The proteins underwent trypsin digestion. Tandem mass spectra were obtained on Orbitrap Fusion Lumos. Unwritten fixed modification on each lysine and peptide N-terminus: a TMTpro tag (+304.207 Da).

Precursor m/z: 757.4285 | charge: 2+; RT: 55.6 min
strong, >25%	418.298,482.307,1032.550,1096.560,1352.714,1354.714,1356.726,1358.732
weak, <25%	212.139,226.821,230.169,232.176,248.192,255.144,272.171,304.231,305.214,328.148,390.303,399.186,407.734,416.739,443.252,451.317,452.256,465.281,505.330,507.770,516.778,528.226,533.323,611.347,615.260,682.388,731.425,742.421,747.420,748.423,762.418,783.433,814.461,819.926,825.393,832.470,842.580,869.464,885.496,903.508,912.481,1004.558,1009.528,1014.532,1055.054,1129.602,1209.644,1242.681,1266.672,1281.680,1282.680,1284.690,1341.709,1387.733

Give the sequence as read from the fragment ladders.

A precursor at m/z 757.4285 with charge 2+ means a neutral mass of 1512.842 Da.

y ladder (C-terminus first), start = water + proton (19.018):
y2 272.171: +253.153 = a gap (could be P + R, in either order)
y4 482.307: +210.136 = a gap (could be L/I + P, in either order)
y5 611.347: +129.040 = E
y6 682.388: +71.041 = A
y7 783.433: +101.045 = T
y8 912.481: +129.048 = E
y9 1009.528: +97.047 = P
y10 1096.560: +87.032 = S
Taking the last y ion from MH+ leaves 417.29 = L/I with the terminal +304.21

b ladder, read from the N-terminal end, beginning with a proton (1.007):
b1 418.298: +417.291 = L/I with the terminal +304.21
b2 505.330: +87.032 = S
b4 731.425: +226.095 = a gap (could be E + P, in either order)
b5 832.470: +101.045 = T
b6 903.508: +71.038 = A
b7 1032.550: +129.042 = E
b8 1129.602: +97.052 = P
b9 1242.681: +113.079 = L/I
What remains between the final b ion and the whole peptide (MH+, less water)? 253.16 = a gap (could be P + R, in either order)

So far the sequence reads LSPETAEPL[253.153], with masses in place of the unread parts. Read L as L or I.

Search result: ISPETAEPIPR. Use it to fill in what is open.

Gap 253.153 -> PR (253.154)
Calculated mass 1512.847 Da; observed 1512.842 Da.

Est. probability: 99%
Peak labels: 255.144: y2-17, 272.171: y2, 305.214: intact tag, 328.148: int PET, 390.303: a1, 399.186: int PETA, 418.298: b1, 465.281: y4-17, 482.307: y4, 505.330: b2, 528.226: int PETAE, 611.347: y5, 682.388: y6, 731.425: b4, 748.423: parent-18^2+, 783.433: y7, 814.461: b5-18, 832.470: b5, 885.496: b6-18, 903.508: b6, 912.481: y8, 1004.558: a7, 1009.528: y9, 1014.532: b7-18, 1032.550: b7, 1096.560: y10, 1129.602: b8, 1242.681: b9